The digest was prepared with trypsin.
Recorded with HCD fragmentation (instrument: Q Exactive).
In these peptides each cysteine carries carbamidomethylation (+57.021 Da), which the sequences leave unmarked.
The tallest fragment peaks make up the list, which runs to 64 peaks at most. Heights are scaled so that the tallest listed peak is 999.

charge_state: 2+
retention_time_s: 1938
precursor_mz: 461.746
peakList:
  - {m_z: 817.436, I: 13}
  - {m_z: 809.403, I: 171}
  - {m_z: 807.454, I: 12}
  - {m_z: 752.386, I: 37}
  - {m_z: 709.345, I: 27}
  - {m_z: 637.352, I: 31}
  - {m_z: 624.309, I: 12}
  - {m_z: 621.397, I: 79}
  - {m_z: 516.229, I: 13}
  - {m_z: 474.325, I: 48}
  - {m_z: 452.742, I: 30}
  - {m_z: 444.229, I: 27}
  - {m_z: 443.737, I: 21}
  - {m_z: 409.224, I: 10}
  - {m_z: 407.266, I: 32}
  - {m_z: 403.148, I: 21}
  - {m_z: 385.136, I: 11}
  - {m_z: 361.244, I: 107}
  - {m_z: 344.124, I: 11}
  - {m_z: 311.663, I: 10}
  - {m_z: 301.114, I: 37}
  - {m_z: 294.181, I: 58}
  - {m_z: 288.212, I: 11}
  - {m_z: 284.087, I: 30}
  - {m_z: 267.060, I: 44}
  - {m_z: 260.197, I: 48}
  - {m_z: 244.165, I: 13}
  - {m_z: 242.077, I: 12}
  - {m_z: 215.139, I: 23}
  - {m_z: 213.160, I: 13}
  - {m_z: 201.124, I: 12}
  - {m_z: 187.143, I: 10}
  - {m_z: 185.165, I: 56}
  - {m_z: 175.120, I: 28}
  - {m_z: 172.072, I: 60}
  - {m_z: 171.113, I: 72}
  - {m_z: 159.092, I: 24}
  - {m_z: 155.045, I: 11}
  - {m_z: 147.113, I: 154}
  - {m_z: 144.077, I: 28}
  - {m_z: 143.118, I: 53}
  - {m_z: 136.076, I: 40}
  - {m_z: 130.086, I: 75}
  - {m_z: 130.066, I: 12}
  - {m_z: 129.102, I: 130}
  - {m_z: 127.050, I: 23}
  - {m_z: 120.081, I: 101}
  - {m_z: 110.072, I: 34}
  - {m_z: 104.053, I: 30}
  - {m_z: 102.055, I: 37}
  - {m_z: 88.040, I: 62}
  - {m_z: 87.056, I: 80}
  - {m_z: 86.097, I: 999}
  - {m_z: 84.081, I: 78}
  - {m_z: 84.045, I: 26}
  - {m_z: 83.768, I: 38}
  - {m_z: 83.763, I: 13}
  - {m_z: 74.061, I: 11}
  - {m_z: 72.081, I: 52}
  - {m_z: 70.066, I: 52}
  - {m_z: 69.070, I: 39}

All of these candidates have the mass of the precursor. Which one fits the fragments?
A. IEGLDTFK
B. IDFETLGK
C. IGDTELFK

(C)

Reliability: almost certain
Identified fragments: 147.11 is y1, 294.18 is y2, 407.27 is y3, 637.35 is y5, 752.39 is y6, 809.40 is y7, 171.11 is b2, 516.23 is b5, 129.10 is y1-H2O, 130.09 is y1-NH3, 143.12 is a2, 452.74 is parent-H2O^2, 403.15 is internal GDTE, 74.06 is immonium T, 84.05 is immonium E-H2O, 84.08 is immonium K-NH3, 86.10 is immonium L/I, 88.04 is immonium D, 102.06 is immonium E, 120.08 is immonium F
Further peaks fit a co-eluting peptide: NGEFITLK (2+, m/z 461.26): 172.07 is b2, 260.20 is y2, 301.11 is b3, 361.24 is y3, 474.33 is y4, 621.40 is y5